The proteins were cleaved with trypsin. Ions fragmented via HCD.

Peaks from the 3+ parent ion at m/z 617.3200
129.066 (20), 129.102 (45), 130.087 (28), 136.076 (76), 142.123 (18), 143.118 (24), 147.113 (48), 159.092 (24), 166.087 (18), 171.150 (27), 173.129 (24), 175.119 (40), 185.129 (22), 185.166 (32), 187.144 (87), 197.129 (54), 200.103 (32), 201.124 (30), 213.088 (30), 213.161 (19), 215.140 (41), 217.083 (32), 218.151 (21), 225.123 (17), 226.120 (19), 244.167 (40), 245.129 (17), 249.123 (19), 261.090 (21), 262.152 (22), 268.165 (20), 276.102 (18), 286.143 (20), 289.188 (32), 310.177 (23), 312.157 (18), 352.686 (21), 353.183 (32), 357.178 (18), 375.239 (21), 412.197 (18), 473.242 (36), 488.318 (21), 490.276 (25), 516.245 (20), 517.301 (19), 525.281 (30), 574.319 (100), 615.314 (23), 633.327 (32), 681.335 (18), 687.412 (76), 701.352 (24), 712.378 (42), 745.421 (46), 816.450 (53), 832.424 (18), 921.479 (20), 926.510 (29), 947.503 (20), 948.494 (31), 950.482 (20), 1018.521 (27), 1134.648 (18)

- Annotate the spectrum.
  147.113 -> y1, 218.151 -> y2, 289.188 -> y3, 517.301 -> y5, 574.319 -> y6, 687.412 -> y7, 816.450 -> y8, 947.503 -> y9, 1018.521 -> y10, 633.327 -> b6, 832.424 -> b8, 129.102 -> y1-H2O, 130.087 -> y1-NH3, 201.124 -> y2-NH3, 516.245 -> b5-H2O, 615.314 -> b6-H2O, 286.143 -> internal-GVE, 357.178 -> internal-GLDA

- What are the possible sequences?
  FGVETVAQAMEIGLDAAK [confident]